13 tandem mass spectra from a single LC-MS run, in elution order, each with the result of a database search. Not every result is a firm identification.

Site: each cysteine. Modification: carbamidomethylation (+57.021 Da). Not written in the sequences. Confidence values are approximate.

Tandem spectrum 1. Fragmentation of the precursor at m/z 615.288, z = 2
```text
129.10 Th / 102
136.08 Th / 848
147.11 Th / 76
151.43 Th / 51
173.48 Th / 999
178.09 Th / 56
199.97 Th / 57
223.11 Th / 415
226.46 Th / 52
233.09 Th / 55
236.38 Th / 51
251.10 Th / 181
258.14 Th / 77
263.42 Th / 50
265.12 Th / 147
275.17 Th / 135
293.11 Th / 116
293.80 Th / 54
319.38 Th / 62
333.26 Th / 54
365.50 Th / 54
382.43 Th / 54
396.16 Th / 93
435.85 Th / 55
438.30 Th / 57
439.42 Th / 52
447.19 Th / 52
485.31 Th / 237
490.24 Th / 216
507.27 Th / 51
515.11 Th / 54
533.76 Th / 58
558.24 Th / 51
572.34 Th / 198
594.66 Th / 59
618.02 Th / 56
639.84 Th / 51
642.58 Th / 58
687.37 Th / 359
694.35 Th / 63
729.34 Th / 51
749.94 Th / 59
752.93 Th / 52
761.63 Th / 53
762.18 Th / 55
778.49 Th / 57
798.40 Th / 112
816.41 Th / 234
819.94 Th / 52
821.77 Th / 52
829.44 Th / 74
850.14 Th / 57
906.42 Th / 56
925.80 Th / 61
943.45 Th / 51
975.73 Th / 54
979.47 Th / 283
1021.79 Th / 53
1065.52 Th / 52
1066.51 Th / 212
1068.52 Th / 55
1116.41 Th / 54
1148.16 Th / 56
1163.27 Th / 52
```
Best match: YSYEN[Deamidated]SPIQK
Confidence: 99%
Interpreted peaks: 129.10 y(1)-H2O | 136.08 immonium Y | 147.11 y(1) | 223.11 a(2) | 233.09 b(2)-H2O | 251.10 b(2) | 258.14 y(2)-NH3 | 265.12 int YE-CO | 275.17 y(2) | 293.11 int YE | 396.16 b(3)-H2O | 485.31 y(4) | 490.24 y(8) 2+ | 533.76 y(9) 2+ | 572.34 y(5) | 687.37 y(6) | 798.40 y(7)-H2O | 816.41 y(7) | 979.47 y(8) | 1066.51 y(9)

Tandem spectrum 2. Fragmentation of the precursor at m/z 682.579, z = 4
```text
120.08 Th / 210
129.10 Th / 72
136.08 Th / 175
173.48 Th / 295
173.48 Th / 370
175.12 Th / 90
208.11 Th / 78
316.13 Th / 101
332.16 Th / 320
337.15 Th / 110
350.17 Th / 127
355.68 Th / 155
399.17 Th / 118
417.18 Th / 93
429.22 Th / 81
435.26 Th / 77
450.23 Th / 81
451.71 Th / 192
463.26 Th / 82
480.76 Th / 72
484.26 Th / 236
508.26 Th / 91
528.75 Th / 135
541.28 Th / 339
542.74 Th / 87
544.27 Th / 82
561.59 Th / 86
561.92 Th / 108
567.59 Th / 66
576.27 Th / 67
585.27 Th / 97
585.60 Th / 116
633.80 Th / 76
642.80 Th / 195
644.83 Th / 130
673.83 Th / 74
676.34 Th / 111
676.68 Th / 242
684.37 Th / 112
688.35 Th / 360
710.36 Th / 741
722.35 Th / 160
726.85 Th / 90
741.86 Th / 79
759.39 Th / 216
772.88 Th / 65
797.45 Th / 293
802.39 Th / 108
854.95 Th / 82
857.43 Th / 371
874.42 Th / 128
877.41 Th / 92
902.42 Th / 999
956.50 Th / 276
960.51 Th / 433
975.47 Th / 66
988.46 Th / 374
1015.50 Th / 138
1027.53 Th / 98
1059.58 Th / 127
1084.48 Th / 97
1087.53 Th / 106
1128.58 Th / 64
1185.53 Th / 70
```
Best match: VGQQN[Deamidated]GHASGFVTPAM[Oxidation]TAVFPEAHTR
Confidence: 90%
Other candidates: VGQQ[Deamidated]NGHASGFVTPAM[Oxidation]TAVFPEAHTR [5%]
Interpreted peaks (best match): 120.08 immonium F | 129.10 a(2) | 175.12 y(1) | 316.13 int PAM[Oxidation] | 355.68 y(6) 2+ | 417.18 int TPAM[Oxidation] | 429.22 y(7) 2+ | 484.26 y(4) | 542.74 b(11) 2+ | 585.27 b(6) | 633.80 b(13)-H2O 2+ | 642.80 b(13) 2+ | 673.83 y(12) 2+ | 710.36 y(6) | 722.35 y(13) 2+ | 726.85 b(15) 2+ | 772.88 y(14) 2+ | 857.43 y(7) | 877.41 b(18)-H2O 2+ | 956.50 y(8) | 1027.53 y(9) | 1084.48 b(11) | 1128.58 y(10)

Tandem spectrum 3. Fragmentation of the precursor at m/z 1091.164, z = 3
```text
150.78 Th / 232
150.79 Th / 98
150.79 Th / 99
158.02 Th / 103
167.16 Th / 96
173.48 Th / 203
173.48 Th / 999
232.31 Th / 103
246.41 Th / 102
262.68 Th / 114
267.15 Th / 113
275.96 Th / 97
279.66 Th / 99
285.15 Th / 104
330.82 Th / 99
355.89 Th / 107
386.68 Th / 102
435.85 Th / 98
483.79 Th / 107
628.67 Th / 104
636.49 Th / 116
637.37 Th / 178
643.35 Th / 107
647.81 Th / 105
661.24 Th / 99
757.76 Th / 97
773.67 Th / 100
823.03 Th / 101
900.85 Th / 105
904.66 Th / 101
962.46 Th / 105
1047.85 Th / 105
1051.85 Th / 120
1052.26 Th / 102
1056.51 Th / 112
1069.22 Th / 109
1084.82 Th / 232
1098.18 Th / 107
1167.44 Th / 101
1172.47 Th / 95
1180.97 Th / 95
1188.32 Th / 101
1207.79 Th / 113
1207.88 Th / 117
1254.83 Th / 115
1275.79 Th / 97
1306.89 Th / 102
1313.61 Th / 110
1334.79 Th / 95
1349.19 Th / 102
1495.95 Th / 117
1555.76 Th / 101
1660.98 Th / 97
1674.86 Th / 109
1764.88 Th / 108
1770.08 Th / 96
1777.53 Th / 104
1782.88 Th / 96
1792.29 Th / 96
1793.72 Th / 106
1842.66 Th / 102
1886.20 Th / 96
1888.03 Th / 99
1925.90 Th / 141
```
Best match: INGPDM[Oxidation]SQFEDEDANFSAPVEHSVPAPQPK at M+2
Confidence: 60%
Interpreted peaks: 267.15 b(3)-H2O | 285.15 b(3) | 637.37 y(6) | 643.35 y(12) 2+ | 1084.82 p-NH3 3+ | 1313.61 y(24) 2+

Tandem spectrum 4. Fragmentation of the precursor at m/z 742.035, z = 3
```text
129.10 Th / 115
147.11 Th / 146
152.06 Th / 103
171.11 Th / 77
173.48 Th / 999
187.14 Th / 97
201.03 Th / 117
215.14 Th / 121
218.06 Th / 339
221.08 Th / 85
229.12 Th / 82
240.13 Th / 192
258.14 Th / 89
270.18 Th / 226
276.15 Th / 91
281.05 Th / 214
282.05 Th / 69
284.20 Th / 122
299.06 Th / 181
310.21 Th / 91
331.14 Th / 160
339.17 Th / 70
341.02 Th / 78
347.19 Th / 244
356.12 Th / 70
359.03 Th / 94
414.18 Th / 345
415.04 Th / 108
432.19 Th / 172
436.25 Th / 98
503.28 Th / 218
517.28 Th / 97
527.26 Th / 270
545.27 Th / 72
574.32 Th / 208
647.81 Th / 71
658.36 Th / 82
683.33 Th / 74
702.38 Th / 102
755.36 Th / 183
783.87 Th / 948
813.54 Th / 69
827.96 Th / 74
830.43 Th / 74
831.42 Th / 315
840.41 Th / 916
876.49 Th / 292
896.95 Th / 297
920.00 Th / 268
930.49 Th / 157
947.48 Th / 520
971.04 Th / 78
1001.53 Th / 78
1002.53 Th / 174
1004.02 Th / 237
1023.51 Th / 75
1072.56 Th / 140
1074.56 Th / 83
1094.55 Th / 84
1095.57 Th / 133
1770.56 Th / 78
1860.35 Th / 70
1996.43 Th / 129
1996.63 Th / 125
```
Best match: GCITIIGGGDSVAAVEQAGVAEK plus a sodium ion in place of a proton (+21.982 Da), site not determined
Confidence: 90%
Interpreted peaks: 129.10 y(1)-H2O | 147.11 y(1) | 171.11 int IG | 187.14 int IT-CO | 215.14 int IT | 218.06 b(2) | 229.12 int VE | 258.14 y(2)-H2O | 276.15 y(2) | 284.20 int IIG | 331.14 b(3) | 347.19 y(3) | 414.18 b(4)-H2O | 432.19 b(4) | 503.28 y(5) | 517.28 a(5) | 527.26 b(5)-H2O | 545.27 b(5) | 574.32 y(6) | 658.36 b(6) | 702.38 y(7) | 755.36 y(16) 2+ | 783.87 y(17) 2+ | 831.42 y(8) | 840.41 y(18) 2+ | 896.95 y(19) 2+ | 930.49 y(9) | 947.48 y(20) 2+ | 1001.53 y(10) | 1004.02 y(21) 2+ | 1072.56 y(11)

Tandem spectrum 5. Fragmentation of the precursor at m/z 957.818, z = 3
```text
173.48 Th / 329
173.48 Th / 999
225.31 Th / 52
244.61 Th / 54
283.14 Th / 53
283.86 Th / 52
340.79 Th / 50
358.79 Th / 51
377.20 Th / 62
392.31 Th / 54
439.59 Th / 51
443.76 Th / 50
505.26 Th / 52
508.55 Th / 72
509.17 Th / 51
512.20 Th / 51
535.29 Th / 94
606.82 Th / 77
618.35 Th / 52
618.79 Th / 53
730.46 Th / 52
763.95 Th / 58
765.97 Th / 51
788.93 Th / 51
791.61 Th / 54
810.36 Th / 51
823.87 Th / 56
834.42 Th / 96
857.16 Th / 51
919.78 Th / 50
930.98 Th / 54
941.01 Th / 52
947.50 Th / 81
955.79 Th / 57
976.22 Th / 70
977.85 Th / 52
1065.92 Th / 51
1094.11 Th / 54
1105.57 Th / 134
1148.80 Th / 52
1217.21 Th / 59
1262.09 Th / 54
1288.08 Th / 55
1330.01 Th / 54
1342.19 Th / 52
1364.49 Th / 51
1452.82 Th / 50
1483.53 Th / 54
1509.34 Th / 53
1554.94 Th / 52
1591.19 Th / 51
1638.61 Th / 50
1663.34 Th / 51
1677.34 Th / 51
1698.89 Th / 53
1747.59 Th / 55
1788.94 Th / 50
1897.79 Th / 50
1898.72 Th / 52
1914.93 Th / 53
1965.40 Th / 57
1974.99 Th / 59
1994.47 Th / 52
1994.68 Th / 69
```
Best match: KAYTAPGQAGPVALEM[Oxidation]YSALTDIQTEK at M+2
Confidence: 90%
Interpreted peaks: 377.20 y(3) | 505.26 y(4) | 535.29 b(5) | 606.82 b(13) 2+ | 618.35 y(5) | 834.42 y(7) | 947.50 y(8) | 1105.57 y(10)

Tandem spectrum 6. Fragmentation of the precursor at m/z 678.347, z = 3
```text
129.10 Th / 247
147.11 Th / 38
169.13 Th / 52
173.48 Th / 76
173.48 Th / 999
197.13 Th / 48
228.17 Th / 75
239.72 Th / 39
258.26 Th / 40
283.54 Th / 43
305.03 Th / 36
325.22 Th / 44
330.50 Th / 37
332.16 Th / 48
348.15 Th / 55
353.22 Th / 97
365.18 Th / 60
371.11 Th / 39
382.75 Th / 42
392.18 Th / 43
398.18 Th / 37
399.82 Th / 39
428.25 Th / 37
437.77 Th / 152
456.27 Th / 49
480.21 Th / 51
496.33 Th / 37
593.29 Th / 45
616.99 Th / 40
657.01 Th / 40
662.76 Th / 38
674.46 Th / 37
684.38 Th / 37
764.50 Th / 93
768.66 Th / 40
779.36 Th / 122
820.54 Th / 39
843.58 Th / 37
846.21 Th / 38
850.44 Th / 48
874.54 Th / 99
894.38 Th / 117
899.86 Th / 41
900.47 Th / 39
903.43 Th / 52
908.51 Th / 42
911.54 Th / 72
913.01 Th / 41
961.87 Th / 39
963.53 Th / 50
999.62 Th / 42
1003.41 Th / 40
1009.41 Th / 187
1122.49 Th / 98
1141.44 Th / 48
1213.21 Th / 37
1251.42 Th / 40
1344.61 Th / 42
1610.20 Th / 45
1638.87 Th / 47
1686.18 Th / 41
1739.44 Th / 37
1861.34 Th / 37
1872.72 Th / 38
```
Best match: VKPVGVLAM[Oxidation]IDDGELDW[Dioxidation]K
Confidence: 90%
Interpreted peaks: 129.10 y(1)-H2O | 147.11 y(1) | 228.17 b(2) | 325.22 b(3) | 332.16 int LAM[Oxidation] | 348.15 y(2)-NH3 | 353.22 int PVGV | 365.18 y(2) | 382.75 b(8) 2+ | 456.27 b(9) 2+ | 480.21 y(3) | 593.29 y(4) | 657.01 p-CH4SO 3+ | 764.50 b(8) | 779.36 y(6) | 894.38 y(7) | 903.43 y(16) 2+ | 911.54 b(9) | 1009.41 y(8) | 1122.49 y(9)

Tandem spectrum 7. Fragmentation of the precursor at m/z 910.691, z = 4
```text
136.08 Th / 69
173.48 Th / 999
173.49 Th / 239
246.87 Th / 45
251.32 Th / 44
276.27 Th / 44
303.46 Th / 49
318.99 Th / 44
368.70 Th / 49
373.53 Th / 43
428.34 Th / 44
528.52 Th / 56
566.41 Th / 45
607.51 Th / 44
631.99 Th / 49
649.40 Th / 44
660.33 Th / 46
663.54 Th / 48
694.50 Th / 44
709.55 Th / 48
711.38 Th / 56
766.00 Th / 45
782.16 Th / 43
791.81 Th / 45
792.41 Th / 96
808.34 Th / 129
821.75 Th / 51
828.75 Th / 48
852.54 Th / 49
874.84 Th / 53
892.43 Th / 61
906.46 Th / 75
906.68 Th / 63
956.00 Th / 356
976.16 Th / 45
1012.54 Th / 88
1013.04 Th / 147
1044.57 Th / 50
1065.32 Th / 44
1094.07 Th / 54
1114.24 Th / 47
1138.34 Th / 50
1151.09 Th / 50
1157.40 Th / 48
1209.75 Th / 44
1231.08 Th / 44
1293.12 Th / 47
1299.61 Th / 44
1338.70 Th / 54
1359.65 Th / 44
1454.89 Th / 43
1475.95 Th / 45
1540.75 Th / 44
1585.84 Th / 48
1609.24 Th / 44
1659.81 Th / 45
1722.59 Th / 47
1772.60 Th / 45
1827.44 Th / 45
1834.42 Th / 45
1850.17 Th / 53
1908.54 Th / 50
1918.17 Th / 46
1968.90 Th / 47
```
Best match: M[Oxidation]NGDKPYVTDNSNYIVDLYFQTPIKDSQAASK at M+1
Confidence: 85%
Interpreted peaks: 136.08 immonium Y | 792.41 y(14) 2+ | 808.34 b(14) 2+ | 906.46 y(16) 2+ | 956.00 y(17) 2+ | 1012.54 y(18) 2+ | 1013.04 y(18) 2+ iso1 | 1044.57 y(10) | 1094.07 y(19) 2+ | 1151.09 y(20) 2+

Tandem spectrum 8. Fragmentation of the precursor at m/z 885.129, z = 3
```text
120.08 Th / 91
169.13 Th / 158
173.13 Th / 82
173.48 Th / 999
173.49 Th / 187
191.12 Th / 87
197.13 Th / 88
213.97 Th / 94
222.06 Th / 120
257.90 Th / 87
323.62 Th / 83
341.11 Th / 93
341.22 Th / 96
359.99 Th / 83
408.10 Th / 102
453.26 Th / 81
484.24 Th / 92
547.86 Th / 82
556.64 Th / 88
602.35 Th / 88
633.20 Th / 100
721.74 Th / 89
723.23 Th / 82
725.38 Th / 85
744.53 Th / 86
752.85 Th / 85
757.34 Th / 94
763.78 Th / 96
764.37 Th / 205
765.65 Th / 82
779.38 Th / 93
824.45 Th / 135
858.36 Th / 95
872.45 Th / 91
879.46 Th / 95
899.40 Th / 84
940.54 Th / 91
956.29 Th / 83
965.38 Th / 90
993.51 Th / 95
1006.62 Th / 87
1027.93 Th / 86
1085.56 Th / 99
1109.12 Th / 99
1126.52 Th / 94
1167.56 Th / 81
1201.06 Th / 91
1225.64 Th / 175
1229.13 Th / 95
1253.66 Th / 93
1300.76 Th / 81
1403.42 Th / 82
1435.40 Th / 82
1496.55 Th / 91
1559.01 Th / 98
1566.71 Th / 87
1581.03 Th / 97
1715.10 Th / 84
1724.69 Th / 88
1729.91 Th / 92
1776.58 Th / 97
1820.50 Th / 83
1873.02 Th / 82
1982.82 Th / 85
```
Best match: PVTGEIAGVFESIQPSDTDLGAKPPK
Confidence: 90%
Interpreted peaks: 120.08 immonium F | 169.13 a(2) | 197.13 b(2) | 341.22 y(3) | 484.24 b(5) | 725.38 b(8) | 824.45 b(9) | 879.46 p-NH3 3+ | 993.51 y(19) 2+ | 1085.56 y(21) 2+ | 1225.64 y(12) | 1229.13 y(24) 2+

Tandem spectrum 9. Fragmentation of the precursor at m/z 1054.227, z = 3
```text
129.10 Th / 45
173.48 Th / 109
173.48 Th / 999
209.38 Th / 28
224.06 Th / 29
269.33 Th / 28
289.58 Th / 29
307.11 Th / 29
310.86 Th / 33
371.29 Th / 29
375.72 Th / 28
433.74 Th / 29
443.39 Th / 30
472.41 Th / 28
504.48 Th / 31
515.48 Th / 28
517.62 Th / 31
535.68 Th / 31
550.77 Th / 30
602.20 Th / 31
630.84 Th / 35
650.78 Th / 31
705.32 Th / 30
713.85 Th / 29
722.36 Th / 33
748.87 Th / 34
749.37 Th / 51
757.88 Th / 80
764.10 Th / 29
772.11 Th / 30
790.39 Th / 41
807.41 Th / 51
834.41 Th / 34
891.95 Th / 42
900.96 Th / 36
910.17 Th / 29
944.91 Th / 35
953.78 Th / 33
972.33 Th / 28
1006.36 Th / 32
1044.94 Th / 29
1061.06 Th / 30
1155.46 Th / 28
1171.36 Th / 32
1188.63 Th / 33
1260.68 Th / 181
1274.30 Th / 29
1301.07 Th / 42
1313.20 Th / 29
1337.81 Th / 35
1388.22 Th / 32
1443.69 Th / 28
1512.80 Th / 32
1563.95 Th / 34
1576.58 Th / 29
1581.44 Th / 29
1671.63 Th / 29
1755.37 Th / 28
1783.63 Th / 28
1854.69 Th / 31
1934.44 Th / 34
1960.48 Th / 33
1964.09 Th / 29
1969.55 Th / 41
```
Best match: GNTVSGGSKPATVETGAVVSVPLFINEGETIK at M+2
Confidence: 60%
Interpreted peaks: 129.10 y(1)-H2O | 630.84 y(11) 2+ | 722.36 b(16) 2+ | 748.87 b(17)-H2O 2+ | 749.37 b(17)-H2O 2+ iso1 | 757.88 b(17) 2+ | 790.39 y(7) | 807.41 b(18) 2+ | 891.95 b(20)-NH3 2+ | 1260.68 y(11)

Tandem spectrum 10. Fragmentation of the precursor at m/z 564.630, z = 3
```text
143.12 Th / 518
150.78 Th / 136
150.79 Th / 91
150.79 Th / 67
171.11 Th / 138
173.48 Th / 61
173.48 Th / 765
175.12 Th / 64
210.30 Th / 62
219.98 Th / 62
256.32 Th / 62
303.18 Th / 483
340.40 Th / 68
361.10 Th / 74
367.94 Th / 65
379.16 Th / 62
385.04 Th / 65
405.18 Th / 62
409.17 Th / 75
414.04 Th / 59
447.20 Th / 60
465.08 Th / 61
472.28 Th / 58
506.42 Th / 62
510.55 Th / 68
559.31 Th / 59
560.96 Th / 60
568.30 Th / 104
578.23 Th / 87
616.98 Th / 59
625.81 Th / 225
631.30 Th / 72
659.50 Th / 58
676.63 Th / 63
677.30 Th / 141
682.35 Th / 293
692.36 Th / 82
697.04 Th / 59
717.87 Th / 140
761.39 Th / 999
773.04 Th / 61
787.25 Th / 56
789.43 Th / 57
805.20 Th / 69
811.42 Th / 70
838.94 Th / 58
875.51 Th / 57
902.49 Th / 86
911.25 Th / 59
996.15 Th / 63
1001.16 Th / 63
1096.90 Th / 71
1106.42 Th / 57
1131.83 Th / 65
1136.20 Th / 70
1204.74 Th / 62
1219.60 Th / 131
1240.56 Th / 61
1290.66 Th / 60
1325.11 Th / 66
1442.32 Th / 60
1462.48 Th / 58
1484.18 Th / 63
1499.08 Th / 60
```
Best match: AVSALDIPILVCDQR, carrying a sodium ion in place of a proton (+21.982 Da) at an undetermined site
Confidence: 90%
Interpreted peaks: 143.12 a(2) | 171.11 b(2) | 175.12 y(1) | 303.18 y(2) | 409.17 int SALD[Cation:Na] | 578.23 y(4) | 625.81 y(10) 2+ | 677.30 y(5) | 682.35 y(11) 2+ | 692.36 b(7) | 717.87 y(12) 2+ | 761.39 y(13) 2+ | 902.49 b(9)

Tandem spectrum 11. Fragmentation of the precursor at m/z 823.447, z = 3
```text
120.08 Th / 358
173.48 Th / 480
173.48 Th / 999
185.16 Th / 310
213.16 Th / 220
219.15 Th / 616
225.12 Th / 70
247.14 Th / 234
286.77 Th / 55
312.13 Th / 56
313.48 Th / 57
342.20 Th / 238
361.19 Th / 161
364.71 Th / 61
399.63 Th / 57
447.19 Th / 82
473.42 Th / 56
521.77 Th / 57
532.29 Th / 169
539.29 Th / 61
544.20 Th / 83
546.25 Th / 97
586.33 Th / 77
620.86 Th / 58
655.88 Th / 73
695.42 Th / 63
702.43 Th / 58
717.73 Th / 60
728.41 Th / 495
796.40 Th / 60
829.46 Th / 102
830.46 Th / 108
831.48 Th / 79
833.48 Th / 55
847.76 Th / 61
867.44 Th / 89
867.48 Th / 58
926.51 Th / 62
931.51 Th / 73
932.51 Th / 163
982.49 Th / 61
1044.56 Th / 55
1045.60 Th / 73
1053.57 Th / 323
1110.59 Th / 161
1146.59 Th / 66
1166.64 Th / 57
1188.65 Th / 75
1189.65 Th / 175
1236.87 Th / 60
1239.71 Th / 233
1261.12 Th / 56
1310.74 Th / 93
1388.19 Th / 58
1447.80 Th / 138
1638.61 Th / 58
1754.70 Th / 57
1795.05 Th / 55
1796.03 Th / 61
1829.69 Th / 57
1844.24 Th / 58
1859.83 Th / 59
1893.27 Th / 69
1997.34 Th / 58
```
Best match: FVNPDYAVIHAPLSLTPVPYPR at M+2
Confidence: 90%
Interpreted peaks: 120.08 immonium F | 219.15 a(2) | 247.14 b(2) | 361.19 b(3) | 364.71 y(6) 2+ | 447.19 int PDYA | 532.29 y(4) | 546.25 int PDYAV | 655.88 y(12) 2+ | 728.41 y(6) | 829.46 y(7) | 830.46 y(7) iso1 | 1044.56 y(19)-H2O 2+ | 1053.57 y(19) 2+ | 1110.59 y(20) 2+ | 1239.71 y(11) | 1310.74 y(12) | 1447.80 y(13)

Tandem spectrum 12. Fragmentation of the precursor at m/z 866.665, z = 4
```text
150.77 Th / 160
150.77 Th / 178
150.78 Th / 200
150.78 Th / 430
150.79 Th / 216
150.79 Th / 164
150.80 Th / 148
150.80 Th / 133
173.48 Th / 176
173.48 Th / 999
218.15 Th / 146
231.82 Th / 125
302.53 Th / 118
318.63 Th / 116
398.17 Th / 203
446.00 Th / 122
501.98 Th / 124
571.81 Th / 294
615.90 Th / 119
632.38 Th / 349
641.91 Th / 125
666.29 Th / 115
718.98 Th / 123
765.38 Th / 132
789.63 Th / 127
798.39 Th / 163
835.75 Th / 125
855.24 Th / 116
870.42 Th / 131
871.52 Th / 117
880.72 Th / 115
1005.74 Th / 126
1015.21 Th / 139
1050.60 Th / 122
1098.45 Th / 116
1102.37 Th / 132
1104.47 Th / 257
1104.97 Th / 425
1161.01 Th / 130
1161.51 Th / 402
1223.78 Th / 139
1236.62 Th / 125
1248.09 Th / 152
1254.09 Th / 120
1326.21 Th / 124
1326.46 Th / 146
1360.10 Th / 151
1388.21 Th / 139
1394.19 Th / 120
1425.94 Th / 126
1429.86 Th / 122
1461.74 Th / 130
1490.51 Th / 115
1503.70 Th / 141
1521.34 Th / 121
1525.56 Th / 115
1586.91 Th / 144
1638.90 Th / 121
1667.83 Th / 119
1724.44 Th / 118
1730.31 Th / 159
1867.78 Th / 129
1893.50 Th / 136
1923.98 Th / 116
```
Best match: LIDEHCFAFSELYDAHGSDLPGQDLPFGLAK at M+1
Confidence: 35%
Interpreted peaks: 218.15 y(2) | 571.81 y(11) 2+ | 632.38 y(6) | 666.29 b(11)-H2O 2+ | 1104.47 b(19) 2+ | 1104.97 b(19) 2+ iso1 | 1161.01 b(20) 2+ | 1161.51 b(20) 2+ iso1

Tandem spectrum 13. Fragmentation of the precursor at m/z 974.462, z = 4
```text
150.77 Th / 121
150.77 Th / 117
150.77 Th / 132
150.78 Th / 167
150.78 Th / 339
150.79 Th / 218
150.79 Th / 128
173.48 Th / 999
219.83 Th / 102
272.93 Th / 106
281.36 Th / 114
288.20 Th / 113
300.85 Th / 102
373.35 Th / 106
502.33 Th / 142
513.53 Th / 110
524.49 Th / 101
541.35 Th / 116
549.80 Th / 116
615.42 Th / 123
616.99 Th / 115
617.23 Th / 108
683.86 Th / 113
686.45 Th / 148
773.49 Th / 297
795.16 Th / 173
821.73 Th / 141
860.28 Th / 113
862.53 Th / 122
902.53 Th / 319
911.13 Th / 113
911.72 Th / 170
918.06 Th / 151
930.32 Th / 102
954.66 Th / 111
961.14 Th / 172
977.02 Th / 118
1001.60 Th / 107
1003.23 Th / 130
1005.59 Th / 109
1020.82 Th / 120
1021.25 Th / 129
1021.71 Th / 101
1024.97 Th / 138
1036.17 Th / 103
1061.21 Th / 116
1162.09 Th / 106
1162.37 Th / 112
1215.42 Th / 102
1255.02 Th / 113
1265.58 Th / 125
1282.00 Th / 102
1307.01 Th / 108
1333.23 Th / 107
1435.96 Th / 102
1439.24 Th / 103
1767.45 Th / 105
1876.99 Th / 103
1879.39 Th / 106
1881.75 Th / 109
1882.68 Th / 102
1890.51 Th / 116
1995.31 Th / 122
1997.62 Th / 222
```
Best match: EGAESDEEQEEEADPQVVAQHEAATAAAVESALTLIR at M+1
Confidence: 60%
Interpreted peaks: 288.20 y(2) | 502.33 y(4) | 615.42 y(5) | 686.45 y(6) | 773.49 y(7) | 902.53 y(8) | 1001.60 y(9) | 1215.42 b(11)-H2O

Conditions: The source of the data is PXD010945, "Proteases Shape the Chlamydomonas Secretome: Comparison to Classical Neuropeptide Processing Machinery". Sample origin: Chlamydomonas reinhardtii. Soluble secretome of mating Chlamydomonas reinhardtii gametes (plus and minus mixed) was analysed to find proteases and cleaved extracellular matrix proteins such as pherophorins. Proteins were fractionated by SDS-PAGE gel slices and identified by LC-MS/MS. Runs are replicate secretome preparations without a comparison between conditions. The sample: material: soluble secretome of mating gametes; extract: SDS-PAGE gel slice, tryptic digest. The proteins were cleaved with trypsin. Data were collected with HCD fragmentation on Orbitrap Fusion.